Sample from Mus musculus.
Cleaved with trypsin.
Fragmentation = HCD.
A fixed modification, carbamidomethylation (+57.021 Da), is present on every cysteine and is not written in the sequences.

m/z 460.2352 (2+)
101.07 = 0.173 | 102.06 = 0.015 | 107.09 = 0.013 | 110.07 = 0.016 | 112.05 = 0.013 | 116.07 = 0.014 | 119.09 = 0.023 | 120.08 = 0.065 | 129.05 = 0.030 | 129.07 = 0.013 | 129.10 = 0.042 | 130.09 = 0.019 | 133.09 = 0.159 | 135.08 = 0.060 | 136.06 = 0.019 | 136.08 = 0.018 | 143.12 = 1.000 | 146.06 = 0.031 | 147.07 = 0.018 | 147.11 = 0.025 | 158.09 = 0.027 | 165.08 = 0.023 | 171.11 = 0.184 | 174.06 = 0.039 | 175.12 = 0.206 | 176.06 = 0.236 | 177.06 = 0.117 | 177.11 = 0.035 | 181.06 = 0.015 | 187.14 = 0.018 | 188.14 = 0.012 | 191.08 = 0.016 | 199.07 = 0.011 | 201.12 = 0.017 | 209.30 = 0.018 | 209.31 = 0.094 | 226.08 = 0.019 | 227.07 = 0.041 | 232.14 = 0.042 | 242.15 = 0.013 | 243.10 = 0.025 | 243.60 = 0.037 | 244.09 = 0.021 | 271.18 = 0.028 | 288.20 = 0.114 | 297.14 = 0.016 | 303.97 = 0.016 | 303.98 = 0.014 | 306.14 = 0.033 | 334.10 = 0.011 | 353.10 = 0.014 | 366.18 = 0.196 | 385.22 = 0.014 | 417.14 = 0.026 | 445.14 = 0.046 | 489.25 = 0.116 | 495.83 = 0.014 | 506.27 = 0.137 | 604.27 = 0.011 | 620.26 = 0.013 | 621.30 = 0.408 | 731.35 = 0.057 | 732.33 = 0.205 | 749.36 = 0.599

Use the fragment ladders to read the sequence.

Given a precursor m/z of 460.2352 and a charge of 2+, the neutral mass equals 918.456 Da.

With water plus a proton (19.018) as the starting point, the y ladder from the C-terminus reads:
y1 175.12: +156.10 = R
y2 288.20: +113.08 = L/I
y 506.27: +218.07 = a gap, perhaps A + M(+15.99), or M + S
y 621.30: +115.03 = D
y 749.36: +128.06 = Q
From the last y ion up to MH+: 170.10 = a gap, perhaps A + V, or G + L/I

So far the sequence reads [170.10 Da]QD[218.07 Da]LR, with masses in place of the unread parts. L stands for leucine or isoleucine, which have the same mass.

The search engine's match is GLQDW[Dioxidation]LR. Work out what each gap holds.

Gap 170.10 -> GL (170.106)
Gap 218.07 -> W[Dioxidation] (218.069)
Calculated mass 918.456 Da; observed 918.456 Da.

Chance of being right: 90%
Fragment annotation:
  101.07 immonium Q
  143.12 a2
  158.09 y1-NH3
  171.11 b2
  175.12 y1
  242.15 internal LQ
  244.09 internal QD
  271.18 a3
  288.20 y2
  334.10 internal DW[Dioxidation]
  366.18 y5-H2O++
  489.25 y3-NH3
  506.27 y3
  604.27 y4-NH3
  621.30 y4
  731.35 y5-H2O
  732.33 y5-NH3
  749.36 y5